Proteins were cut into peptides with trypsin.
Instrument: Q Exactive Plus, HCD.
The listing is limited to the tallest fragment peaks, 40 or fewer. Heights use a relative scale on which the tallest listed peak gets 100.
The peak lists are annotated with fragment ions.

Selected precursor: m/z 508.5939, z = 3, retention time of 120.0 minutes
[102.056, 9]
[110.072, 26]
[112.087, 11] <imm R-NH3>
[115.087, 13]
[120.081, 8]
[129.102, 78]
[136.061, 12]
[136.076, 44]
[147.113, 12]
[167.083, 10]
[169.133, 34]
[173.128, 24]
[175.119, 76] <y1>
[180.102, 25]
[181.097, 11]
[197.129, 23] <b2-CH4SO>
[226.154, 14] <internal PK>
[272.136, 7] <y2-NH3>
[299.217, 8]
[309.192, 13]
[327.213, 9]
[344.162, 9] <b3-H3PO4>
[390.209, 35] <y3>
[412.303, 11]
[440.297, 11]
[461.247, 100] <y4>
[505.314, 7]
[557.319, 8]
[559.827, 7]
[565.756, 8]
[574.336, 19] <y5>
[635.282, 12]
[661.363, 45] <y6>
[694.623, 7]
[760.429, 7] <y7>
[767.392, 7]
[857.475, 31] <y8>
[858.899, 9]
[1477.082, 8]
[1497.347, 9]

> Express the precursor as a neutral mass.
Multiplying (m/z − 1.00728) by 3 gives a neutral mass of 1522.760 Da.

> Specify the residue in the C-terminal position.
It is arginine (R).

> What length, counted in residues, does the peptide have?
Residues: 13.

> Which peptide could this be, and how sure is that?
LM[Oxidation]T[Phospho]PKPVSIATNR, 98%

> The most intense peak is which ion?
Peak m/z 461.247 -> y4: the last 4 residues (ATNR), charge 1+.

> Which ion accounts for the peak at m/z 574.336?
The peak at m/z 574.336 belongs to y5, i.e. the last 5 residues (IATNR), charge 1+.

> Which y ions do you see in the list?
y1, y3, y4, y5, y6, y7 and y8.

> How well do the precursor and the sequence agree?
Calculated m/z 508.5932 implies an error of +1.3 ppm.